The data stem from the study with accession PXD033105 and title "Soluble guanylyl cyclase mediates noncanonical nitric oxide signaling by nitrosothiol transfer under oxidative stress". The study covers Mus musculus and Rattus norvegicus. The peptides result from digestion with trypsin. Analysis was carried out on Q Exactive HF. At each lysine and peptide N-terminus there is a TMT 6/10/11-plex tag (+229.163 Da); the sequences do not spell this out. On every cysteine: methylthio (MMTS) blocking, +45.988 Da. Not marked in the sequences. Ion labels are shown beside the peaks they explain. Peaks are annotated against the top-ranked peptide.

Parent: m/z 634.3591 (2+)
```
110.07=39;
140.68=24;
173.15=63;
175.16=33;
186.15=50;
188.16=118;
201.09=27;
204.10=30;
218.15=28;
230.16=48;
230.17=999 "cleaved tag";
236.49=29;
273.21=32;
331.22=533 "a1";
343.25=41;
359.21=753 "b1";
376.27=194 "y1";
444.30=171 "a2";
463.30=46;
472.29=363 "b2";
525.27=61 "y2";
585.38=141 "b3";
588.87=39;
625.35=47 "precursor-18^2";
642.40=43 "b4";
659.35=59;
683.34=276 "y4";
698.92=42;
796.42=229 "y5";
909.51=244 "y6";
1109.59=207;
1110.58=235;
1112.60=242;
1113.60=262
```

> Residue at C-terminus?
Lysine, K.

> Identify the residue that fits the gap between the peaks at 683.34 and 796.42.
Gap 113.08: leucine or isoleucine (L/I), residue mass 113.08.

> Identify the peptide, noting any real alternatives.
EILGTCK, 0.98

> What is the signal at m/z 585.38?
You are looking at b3 at m/z 585.38, which corresponds to the first 3 residues (EIL), charge 1+.